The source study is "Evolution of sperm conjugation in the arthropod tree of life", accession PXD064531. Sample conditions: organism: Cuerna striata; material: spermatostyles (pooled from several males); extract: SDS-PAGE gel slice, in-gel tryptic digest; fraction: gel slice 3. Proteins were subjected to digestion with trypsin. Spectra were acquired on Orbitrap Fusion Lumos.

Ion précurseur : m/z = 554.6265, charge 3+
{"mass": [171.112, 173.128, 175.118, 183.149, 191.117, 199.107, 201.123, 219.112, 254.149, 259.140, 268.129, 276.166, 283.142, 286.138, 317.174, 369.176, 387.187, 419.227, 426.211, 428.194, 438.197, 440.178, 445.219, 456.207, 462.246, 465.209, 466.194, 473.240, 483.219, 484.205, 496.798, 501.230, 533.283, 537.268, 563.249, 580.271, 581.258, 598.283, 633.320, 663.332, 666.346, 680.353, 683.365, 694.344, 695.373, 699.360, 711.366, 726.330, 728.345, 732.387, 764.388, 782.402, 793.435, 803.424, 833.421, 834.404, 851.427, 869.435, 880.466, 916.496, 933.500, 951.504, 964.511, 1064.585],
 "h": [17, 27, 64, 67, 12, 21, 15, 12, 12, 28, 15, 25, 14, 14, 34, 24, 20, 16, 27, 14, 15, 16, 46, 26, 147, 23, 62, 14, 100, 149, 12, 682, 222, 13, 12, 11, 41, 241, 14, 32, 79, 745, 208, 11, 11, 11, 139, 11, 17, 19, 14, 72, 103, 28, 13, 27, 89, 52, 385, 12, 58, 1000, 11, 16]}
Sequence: PTSTNPIASIFAWTR
Confidence in the match: 0.99
PTMs: none | Bond coverage: 13 of 14 | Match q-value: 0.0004 | Residues whose order the peaks leave open: P1-T2
Explained peaks: a2 at 171.112, internal-SI-28 at 173.128, y1 at 175.118, internal-FA-28 at 191.117, b2 at 199.107, internal-SI at 201.123, internal-FA at 219.112, y2-17 at 259.140, b3-18 at 268.129, y2 at 276.166, b3 at 286.138, b4-18 at 369.176, b4 at 387.187, internal-ASIF at 419.227, y3-17 at 445.219, y3 at 462.246, b5-18 at 483.219, b5-17 at 484.205, b5 at 501.230, y4 at 533.283, b6-18 at 580.271, b6-17 at 581.258, b6 at 598.283, y5 at 680.353, b7-17 at 694.344, b7 at 711.366, y13(2+) at 732.387, b8-18 at 764.388, b8 at 782.402, y6 at 793.435, b9-18 at 851.427, b9 at 869.435, y7 at 880.466, y8-18 at 933.500, y8 at 951.504, b10-18 at 964.511, y9 at 1064.585